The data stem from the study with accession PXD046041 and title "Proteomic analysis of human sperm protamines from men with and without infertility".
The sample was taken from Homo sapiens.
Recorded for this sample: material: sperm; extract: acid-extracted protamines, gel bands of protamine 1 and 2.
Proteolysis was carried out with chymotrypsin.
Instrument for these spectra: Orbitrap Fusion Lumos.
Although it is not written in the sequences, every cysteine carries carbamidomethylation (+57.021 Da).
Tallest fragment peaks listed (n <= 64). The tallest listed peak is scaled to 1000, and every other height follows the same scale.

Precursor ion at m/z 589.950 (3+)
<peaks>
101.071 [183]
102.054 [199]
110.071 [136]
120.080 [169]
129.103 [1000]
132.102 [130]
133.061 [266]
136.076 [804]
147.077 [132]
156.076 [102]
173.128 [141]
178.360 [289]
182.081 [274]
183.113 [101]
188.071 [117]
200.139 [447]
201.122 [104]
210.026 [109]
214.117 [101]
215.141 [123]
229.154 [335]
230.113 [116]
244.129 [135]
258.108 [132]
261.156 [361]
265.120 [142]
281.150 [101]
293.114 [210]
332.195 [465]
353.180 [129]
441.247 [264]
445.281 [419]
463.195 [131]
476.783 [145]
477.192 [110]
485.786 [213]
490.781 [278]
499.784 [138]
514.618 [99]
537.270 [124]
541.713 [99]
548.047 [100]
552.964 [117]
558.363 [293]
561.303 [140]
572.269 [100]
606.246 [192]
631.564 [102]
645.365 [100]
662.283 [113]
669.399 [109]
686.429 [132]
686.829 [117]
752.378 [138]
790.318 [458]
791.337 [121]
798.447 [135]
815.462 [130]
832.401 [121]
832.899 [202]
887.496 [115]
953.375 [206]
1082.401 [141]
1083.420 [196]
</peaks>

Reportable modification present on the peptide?
Yes: oxidation on M3.

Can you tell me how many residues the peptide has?
14 residues in total.

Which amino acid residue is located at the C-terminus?
Asparagine, symbol N.

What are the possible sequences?
NDM(ox)RQEYEQLIAKN
Match confidence: 99%

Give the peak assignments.
101.071 immonium Q, 102.054 immonium E, 133.061 y1, 136.076 immonium Y, 244.129 y2-NH3, 258.108 b4-H2O 2+, 261.156 y2, 332.195 y3, 445.281 y4, 477.192 b7 2+, 541.713 b8 2+, 558.363 y5, 662.283 b10 2+, 669.399 y6-NH3, 686.429 y6, 790.318 b6, 798.447 y7-NH3, 815.462 y7, 953.375 b7